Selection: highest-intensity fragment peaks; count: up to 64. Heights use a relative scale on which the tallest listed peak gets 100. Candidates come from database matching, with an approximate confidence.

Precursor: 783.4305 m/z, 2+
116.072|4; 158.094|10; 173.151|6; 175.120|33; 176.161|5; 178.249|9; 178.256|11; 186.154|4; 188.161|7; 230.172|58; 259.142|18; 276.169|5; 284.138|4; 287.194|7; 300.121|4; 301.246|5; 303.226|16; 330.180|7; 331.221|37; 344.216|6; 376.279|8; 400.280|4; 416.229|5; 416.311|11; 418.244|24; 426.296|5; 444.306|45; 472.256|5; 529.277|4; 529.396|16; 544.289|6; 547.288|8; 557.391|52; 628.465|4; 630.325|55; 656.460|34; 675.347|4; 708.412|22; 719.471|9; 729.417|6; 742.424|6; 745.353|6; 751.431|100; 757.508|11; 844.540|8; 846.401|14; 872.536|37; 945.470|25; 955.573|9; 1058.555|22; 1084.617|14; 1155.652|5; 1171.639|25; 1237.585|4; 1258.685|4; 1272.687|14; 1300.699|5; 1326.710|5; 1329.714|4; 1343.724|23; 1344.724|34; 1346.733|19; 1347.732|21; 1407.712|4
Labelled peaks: 175.120 is y1 +R | 276.169 is y2 +T | 418.244 is y4 +AA | 547.288 is y5 +E | 331.221 is b1 +[+229.1629]-T | 444.306 is b2 +L | 557.391 is b3 +I | 656.460 is b4 +V | 757.508 is b5 +T | 872.536 is b6 +D | 158.094 is y1-NH3 | 259.142 is y2-NH3 | 330.180 is y3-NH3 | 529.277 is y5-H2O | 630.325 is y6-CH4SO | 745.353 is y7-CH4SO | 846.401 is y8-CH4SO | 945.470 is y9-CH4SO | 1058.555 is y10-CH4SO | 1171.639 is y11-CH4SO | 426.296 is b2-H2O | 955.573 is b7-CH4SO | 1084.617 is b8-CH4SO | 1155.652 is b9-CH4SO | 1272.687 is b10-H2O | 303.226 is a1 | 416.311 is a2 | 529.396 is a3 | 628.465 is a4 | 844.540 is a6 | 751.431 is precursor-CH4SO 2+ | 230.172 is intact tag
Sequence: [+229.1629]-TLIVTDM[+15.9949]EAATR, confident
Modified residues: a TMT 6/10/11-plex tag on the N-terminus and oxidation on M7
Formula: C63[13C]4H117N16[15N]O23S
Calculated mass: 1564.8333 Da
Error: +8.4 ppm
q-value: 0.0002
From protein: Chromosome partition protein Smc (smc, Q24U48)

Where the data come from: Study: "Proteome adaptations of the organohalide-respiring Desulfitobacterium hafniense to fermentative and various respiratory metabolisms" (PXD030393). Derived from Desulfitobacterium hafniense DCB-2. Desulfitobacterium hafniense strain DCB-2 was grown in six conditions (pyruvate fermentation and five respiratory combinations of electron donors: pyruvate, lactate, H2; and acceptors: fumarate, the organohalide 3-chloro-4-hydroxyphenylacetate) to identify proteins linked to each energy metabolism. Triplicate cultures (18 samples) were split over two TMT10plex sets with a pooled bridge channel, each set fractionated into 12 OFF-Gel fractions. Experimental condition: strain: DCB-2; material: cells; extract: OFF-Gel peptide fraction; fraction: 02. Cleaved with trypsin. MS2 spectra: HCD, acquired on Orbitrap Fusion Lumos.